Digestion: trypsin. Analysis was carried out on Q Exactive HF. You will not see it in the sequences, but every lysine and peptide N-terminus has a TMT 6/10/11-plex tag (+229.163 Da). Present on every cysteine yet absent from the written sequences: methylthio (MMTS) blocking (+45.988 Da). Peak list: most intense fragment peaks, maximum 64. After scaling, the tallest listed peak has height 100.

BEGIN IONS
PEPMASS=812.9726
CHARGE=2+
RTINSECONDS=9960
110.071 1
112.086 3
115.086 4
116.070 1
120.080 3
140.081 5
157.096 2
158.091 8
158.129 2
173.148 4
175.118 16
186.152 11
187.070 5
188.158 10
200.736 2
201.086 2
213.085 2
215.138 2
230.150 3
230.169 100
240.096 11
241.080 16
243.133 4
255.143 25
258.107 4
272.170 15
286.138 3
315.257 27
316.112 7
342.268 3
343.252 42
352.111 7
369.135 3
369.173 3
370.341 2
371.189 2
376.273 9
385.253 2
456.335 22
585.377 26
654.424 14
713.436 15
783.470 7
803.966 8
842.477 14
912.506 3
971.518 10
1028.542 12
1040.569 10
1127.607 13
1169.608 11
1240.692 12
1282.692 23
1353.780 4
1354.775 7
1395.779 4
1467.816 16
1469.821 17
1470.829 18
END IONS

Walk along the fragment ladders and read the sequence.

Charge 2+ and m/z 812.9726 put the neutral mass of the precursor at 1623.931 Da.

The y ladder begins at 19.018 (water plus a proton) and is read from the C-terminus:
y1 175.118: +156.100 = R
y2 272.170: +97.052 = P
y3 385.253: +113.083 = L/I
y 654.424: +269.171 = possibly L/I + R
y 783.470: +129.046 = E
y 912.506: +129.036 = E
y 1040.569: +128.063 = Q
y 1169.608: +129.039 = E
y 1282.692: +113.084 = L/I
Remaining mass between the last y ion and MH+: 342.25 = L/I with the terminal +229.16

b series, N-terminal residue first, counted from a proton (1.007):
b1 343.252: +342.245 = L/I with the terminal +229.16
b2 456.335: +113.083 = L/I
b3 585.377: +129.042 = E
b4 713.436: +128.059 = Q
b5 842.477: +129.041 = E
b6 971.518: +129.041 = E
b7 1028.542: +57.024 = G
b8 1127.607: +99.065 = V
b9 1240.692: +113.085 = L/I
b10 1353.780: +113.088 = L/I
From the final b ion to the whole peptide (MH+ minus water): 253.15 = possibly P + R

Spectrum assigned to ILEQEEGVLLPR (calc. 1623.940 Da). Telling L from I takes more than these masses.

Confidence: 0.99
Peak labels: 112.086 imm. R-17 | 157.096 int. GV | 158.091 y1-17 | 175.118 y1 | 187.070 int. EG | 215.138 int. LE-28 | 230.169 cleaved tag | 240.096 int. EQ-18 | 243.133 int. LE | 255.143 y2-17 | 258.107 int. EQ | 272.170 y2 | 286.138 int. EGV | 315.257 a1 | 316.112 int. EEG | 343.252 b1 | 371.189 int. LEQ | 385.253 y3 | 456.335 b2 | 585.377 b3 | 654.424 y6 | 713.436 b4 | 783.470 y7 | 803.966 parent-18^2+ | 842.477 b5 | 912.506 y8 | 971.518 b6 | 1028.542 b7 | 1040.569 y9 | 1127.607 b8 | 1169.608 y10 | 1240.692 b9 | 1282.692 y11 | 1353.780 b10 | 1354.775 b10 13C